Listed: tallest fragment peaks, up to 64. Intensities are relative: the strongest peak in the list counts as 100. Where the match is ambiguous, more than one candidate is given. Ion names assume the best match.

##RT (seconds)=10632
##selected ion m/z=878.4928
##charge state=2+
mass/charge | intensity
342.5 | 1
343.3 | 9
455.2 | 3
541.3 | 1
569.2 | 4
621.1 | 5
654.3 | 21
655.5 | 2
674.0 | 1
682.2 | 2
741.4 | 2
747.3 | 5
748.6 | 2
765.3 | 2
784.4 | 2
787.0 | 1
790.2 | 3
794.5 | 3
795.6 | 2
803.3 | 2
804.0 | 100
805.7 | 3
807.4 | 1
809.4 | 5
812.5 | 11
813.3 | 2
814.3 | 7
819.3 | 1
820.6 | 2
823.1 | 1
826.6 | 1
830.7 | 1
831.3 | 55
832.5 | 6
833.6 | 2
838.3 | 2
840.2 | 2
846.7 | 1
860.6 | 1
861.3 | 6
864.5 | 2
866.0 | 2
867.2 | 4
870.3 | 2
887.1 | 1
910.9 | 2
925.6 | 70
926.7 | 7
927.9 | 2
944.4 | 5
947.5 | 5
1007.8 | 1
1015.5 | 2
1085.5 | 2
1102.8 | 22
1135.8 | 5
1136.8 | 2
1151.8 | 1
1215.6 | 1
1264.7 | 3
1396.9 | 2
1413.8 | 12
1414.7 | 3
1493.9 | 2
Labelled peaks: [(621.1, "y5"), (831.3, "y7 +PL"), (944.4, "y8 +L"), (1015.5, "y9 +A"), (1102.8, "y10 +S"), (1413.8, "y13 +PTI"), (343.3, "b1 +(tmt)-L"), (654.3, "b4 +PTI"), (741.4, "b5 +S"), (812.5, "b6 +A"), (925.6, "b7 +L"), (1135.8, "b9 +PL"), (1264.7, "b10 +E"), (1493.9, "b12 +DN"), (814.3, "y7-NH3"), (1085.5, "y10-NH3"), (794.5, "b6-H2O"), (784.4, "a6"), (655.5, "b4 isotope"), (926.7, "b7 isotope"), (1136.8, "b9 isotope"), (1414.7, "y13 isotope")]
Candidate: (tmt)-LPTISALPLEDNLM
Certainty: almost certain
Lower-ranked matches: nothing close
Mods: a TMT 6/10/11-plex tag on the N-terminus
Elemental formula: C76[13C]4H135N16[15N]O24S
Monoisotopic mass: 1754.9691 Da
Protein: Ubiquitinconjugating enzyme subfamily protein (PAPYR_6789, A0ABQ8UK41)
Position in protein: 36-49
Species: Paratrimastix pyriformis
Order not fixed by the main ion series: P2-I4, P8-L9, D11-N12, L13-M14

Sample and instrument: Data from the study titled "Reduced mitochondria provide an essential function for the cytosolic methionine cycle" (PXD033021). Sample origin: Paratrimastix pyriformis. The sample: material: cells; tmt channels: differential centrifugation subcellular fractions (LOPIT). The protein sample was treated with trypsin for digestion. Peptides were fragmented with CID and the spectra were recorded on Orbitrap Fusion. Fragment tolerance: 0.5 m/z.